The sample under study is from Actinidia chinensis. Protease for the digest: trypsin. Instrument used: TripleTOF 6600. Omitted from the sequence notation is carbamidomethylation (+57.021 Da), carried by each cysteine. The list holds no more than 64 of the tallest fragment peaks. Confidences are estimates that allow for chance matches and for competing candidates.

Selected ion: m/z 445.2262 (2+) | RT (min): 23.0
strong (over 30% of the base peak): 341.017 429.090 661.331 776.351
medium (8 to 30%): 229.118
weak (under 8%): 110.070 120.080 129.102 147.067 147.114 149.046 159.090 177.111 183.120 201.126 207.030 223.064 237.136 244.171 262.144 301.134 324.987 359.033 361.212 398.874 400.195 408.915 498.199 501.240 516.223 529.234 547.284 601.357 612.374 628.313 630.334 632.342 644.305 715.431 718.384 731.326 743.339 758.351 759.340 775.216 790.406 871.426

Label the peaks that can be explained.
| m/z | ion |
|---|---|
| 147.11 | y1 |
| 262.14 | y2 |
| 361.21 | y3 |
| 547.28 | y4 |
| 661.33 | y5 |
| 776.35 | y6 |
| 229.12 | b2 |
| 529.23 | b4 |
| 628.31 | b5 |
| 743.34 | b6 |
| 129.10 | y1-H2O |
| 644.31 | y5-NH3 |
| 758.35 | y6-H2O |
| 759.34 | y6-NH3 |
| 201.13 | a2 |
| 159.09 | imm. W |

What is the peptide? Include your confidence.
1. LDNWVDK, 99%

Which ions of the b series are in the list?
b2, b4, b5 and b6.